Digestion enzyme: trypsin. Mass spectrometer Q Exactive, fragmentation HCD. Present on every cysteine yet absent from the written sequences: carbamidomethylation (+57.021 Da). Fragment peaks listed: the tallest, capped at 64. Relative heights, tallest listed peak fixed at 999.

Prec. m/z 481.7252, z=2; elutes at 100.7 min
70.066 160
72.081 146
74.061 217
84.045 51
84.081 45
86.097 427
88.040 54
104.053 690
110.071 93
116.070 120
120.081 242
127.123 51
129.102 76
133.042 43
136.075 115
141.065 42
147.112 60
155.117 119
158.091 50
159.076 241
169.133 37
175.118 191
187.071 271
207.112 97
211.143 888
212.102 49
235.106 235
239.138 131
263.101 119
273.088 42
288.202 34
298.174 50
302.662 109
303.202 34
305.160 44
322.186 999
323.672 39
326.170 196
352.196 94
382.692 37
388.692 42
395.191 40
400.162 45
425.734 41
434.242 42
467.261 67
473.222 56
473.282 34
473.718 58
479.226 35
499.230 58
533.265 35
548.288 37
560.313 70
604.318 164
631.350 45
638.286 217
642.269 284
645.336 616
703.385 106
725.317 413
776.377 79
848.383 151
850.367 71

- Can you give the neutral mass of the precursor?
  First m/z − 1.00728, then × 2: 961.436 Da.

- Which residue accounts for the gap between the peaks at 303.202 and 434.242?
  The gap comes to 131.040. The residue that fits is methionine (M), residue mass 131.040.

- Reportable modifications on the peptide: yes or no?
  No.

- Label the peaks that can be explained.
  147.112 (y1), 303.202 (y3), 434.242 (y4), 548.288 (y5), 645.336 (y6), 776.377 (y7), 388.692 (y7²⁺), 187.071 (b2), 129.102 (y1-H2O), 88.040 (a1), 159.076 (a2), 400.162 (internal PNMG), 499.230 (internal PNMGV), 70.066 (imm. P), 72.081 (imm. V), 84.081 (imm. K-NH3), 104.053 (imm. M)

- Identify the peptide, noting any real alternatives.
  DAMPNMGVK [confident]

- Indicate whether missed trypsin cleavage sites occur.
  None were missed.